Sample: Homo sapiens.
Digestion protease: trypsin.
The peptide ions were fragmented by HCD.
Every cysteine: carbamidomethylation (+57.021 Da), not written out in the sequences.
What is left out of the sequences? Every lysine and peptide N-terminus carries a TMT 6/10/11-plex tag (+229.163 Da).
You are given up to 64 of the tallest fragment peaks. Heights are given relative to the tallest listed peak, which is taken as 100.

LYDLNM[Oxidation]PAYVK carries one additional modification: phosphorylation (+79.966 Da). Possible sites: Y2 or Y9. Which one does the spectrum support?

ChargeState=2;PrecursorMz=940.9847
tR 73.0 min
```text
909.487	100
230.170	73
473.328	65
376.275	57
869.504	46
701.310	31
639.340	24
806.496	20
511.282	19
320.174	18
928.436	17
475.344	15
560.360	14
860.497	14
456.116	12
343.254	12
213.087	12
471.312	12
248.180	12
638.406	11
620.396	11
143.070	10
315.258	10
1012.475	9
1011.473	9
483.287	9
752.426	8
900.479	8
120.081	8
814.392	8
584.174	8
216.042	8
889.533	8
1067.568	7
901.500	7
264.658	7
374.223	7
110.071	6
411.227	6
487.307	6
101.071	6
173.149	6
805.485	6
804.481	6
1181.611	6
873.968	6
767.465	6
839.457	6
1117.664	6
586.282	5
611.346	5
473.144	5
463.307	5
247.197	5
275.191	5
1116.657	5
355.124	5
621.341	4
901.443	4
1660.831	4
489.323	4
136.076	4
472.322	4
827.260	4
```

Y2 accounts for b3 at 701.310, y5 at 806.496 and b5 at 928.436, which Y9 cannot do. The modification resides on Y2; written in full, LY[Phospho]DLNM[Oxidation]PAYVK.

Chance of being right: 0.99
Identified fragments:
imm. Y 136.076
imm. Y(ph) 216.042
intact tag 230.170
a1 315.258
b1 343.254
y1 376.275
y2 475.344
b2 586.282
y3-H2O 620.396
y3 638.406
y9-H2O(2+) 639.340
b3 701.310
y5 806.496
b4 814.392
y6-CH4SO 889.533
b5 928.436
b6-CH4SO 1011.473
b6-CH4SO iso1 1012.475
y7 1067.568
y8-CH4SO 1116.657
y8-CH4SO iso1 1117.664